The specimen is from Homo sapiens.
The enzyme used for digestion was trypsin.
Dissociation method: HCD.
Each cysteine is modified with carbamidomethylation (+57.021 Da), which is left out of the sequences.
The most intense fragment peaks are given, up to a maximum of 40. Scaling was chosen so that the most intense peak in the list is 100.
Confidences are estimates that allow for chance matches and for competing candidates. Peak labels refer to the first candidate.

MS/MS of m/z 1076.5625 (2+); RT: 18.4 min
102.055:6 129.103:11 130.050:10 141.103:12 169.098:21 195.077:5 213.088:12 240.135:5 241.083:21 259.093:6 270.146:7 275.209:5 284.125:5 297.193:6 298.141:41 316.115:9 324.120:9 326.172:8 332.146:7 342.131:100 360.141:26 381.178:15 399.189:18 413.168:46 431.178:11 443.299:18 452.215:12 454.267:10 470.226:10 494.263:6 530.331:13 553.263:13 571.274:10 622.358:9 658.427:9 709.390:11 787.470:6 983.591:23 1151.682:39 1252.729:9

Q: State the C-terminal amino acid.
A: K, lysine.

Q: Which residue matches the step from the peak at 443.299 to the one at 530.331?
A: The gap amounts to 87.032; the matching residue is serine (S) at residue mass 87.032.

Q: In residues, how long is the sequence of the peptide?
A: Length: 21 residues.

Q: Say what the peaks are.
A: y2 275.21 | y4 443.30 | y5 530.33 | y6 658.43 | y7 787.47 | y9 983.59 | y11 1151.68 | y12 1252.73 | b1 130.05 | b2 259.09 | b3 360.14 | b4 431.18 | y1-H2O 129.10 | b2-H2O 241.08 | b3-H2O 342.13 | b4-H2O 413.17 | a1 102.06 | a3 332.15 | int AP-CO 141.10 | int AP 169.10 | int APA 240.14 | int TAP 270.15 | int PAK 297.19 | int PAE 298.14 | int PVE 326.17 | int ETAP 399.19 | int PVEK 454.27 | int PAETA 470.23 | int PAPVE 494.26 | int PAETAT 571.27 | int PAPVEK 622.36

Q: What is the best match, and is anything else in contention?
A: (ac)-SETAPAETATPAPVEKSPAKK (confidence 0.99)